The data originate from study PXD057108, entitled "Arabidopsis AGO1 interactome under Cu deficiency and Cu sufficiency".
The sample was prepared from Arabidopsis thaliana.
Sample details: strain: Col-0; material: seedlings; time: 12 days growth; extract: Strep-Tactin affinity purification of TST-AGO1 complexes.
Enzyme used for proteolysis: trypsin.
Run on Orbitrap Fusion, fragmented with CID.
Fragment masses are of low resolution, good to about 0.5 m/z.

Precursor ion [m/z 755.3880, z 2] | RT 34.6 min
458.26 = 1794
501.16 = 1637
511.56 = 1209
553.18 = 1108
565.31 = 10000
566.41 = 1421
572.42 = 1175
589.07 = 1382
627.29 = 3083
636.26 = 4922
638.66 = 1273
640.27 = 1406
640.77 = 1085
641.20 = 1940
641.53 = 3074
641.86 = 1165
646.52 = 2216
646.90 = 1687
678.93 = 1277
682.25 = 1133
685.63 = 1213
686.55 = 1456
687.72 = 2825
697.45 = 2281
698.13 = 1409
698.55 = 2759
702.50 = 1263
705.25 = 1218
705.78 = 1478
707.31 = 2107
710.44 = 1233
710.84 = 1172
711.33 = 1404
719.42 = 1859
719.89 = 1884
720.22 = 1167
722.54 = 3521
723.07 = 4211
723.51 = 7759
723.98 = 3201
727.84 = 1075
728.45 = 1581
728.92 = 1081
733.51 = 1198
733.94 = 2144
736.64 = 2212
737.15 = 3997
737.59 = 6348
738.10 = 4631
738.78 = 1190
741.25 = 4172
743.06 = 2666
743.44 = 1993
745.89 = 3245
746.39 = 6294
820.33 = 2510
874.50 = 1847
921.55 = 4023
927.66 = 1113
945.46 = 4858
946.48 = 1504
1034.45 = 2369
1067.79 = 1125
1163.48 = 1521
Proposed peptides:
- MSKEITALAPSSM[Oxidation]K, probability 0.99
PTMs: oxidation on M13 | Theoretical neutral mass: 1508.7579 Da | Precursor mass error: +2.4 ppm | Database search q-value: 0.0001 | Observed mass: 1508.761 Da | Order taken from the database: M1-S2, A7-L8, P10-K14
Identified fragments: y5 565.31 | prec-H2O^2 746.39 | y6 636.26 | b9 945.46 | y9 921.55 | y8 820.33 | y10 1034.45 | y12^2 646.52 | b8 874.50 | b4-H2O 458.26 | y11 1163.48 | b9+i 946.48 | y5+i 566.41 | b5 589.07